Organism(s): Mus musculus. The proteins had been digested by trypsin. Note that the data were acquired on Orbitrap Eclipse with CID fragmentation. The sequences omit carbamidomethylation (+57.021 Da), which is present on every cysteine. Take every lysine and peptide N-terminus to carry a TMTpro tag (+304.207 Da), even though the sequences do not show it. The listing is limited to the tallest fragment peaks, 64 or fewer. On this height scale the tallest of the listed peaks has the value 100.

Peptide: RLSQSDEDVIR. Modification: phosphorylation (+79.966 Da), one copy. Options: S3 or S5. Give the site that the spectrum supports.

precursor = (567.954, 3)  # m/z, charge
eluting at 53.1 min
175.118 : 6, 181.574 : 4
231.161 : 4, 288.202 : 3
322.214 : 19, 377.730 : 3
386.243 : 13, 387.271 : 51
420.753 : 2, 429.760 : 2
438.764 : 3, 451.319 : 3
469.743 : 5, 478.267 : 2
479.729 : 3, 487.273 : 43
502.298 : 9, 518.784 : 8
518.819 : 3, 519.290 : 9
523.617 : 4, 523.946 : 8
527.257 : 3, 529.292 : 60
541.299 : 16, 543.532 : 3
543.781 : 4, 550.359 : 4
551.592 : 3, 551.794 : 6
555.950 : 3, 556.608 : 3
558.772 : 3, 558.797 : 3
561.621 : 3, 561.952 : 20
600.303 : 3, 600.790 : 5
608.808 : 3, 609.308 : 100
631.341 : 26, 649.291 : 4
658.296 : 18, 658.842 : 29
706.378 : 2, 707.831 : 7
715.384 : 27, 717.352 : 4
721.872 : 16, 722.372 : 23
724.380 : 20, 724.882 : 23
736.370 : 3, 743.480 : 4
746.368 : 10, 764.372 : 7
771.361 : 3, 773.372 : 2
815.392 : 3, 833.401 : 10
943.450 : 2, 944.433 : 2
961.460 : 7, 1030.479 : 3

S3 is the site: RLS[Phospho]QSDEDVIR. With the modification on S3 there is a fit to y7 at 833.401 and y8 at 961.460; with it on S5 there is not.

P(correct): 0.99
Labelled peaks:
y1: 175.12
b1 2+: 231.16
y2: 288.20
b3-H3PO4 2+: 322.21
b4-H3PO4 2+: 386.24
y3: 387.27
b5-H3PO4 2+: 429.76
b5-H2O 2+: 469.74
b6-H3PO4 2+: 487.27
y4: 502.30
b6-H2O 2+: 527.26
b7-H3PO4 2+: 551.79
p-H2O 3+: 561.95
b8-H3PO4 2+: 609.31
y5: 631.34
b8-H2O 2+: 649.29
b8 2+: 658.30
b9-H3PO4 2+: 658.84
b9 2+: 707.83
b10-H3PO4 2+: 715.38
y6: 746.37
b10 2+: 764.37
y7-H2O: 815.39
y7: 833.40
y8-H2O: 943.45
y8-NH3: 944.43
y8: 961.46
y9-H3PO4: 1030.48